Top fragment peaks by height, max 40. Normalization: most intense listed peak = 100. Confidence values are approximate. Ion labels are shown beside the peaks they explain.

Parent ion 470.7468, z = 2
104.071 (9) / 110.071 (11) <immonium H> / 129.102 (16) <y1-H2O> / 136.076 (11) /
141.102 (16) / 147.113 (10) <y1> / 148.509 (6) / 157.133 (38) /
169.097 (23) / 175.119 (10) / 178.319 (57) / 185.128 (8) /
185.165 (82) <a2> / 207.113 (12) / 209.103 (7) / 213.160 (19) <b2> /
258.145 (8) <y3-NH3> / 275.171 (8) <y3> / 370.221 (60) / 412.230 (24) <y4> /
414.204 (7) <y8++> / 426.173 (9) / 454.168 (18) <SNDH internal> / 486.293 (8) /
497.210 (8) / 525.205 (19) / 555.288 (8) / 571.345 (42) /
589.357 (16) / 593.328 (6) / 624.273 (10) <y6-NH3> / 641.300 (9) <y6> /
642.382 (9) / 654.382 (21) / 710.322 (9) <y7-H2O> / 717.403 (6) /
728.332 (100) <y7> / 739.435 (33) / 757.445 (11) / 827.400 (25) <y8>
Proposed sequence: IVSNDHAGK
Est. probability: 99%
Molecular formula: C39H65N13O14
Theoretical neutral mass: 939.4774 Da
Mass error: +1.8 ppm
Intensity explained: 44%
Bonds covered: 6 of 8
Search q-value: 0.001
Organism: Homo sapiens
Measured neutral mass: 939.479 Da

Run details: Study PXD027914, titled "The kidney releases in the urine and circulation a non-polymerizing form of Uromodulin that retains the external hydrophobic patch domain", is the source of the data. Species sampled: Homo sapiens. Digestion protease: trypsin. The method of fragmentation was HCD.